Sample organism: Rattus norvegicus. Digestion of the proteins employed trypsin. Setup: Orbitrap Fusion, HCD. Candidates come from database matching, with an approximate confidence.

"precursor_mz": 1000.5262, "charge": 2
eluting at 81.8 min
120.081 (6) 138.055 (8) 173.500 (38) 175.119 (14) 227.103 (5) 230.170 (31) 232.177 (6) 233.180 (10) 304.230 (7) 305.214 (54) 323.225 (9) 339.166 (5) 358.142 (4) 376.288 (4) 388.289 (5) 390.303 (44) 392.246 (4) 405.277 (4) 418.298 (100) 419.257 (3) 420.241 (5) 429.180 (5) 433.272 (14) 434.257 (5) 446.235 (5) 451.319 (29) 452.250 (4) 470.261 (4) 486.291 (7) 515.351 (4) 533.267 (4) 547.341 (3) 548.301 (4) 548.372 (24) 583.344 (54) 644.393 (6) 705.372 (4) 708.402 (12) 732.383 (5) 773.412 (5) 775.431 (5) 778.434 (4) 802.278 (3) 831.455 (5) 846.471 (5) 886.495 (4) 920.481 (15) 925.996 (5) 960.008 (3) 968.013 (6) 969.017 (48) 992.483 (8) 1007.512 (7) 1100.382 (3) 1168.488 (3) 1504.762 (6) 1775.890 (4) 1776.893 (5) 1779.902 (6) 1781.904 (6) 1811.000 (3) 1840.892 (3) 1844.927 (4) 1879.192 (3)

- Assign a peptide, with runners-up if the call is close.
  - [TMTpro]-LPEMAFSPDC[Carbamidomethyl]PK[TMTpro] (0.99)

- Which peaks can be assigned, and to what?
  418.298 → b1
305.214 → cleaved tag
390.303 → a1
451.319 → y1
548.372 → y2
920.481 → y5
708.402 → y3
1007.512 → y6
644.393 → b3
120.081 → imm(F)
775.431 → b4
846.471 → b5
429.180 → internal PEMA
358.142 → internal PEM
515.351 → b2

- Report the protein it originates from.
  Ubiquitin-like modifier-activating enzyme ATG7 (Atg7, Q641Y5), residues 285 to 296.

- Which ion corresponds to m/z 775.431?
  The ion observed at m/z 775.431 is b4. It represents the first 4 residues (LPEM), charge 1+.

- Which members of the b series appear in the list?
  b1, b2, b3, b4 and b5.

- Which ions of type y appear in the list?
  y1, y2, y3, y5 and y6.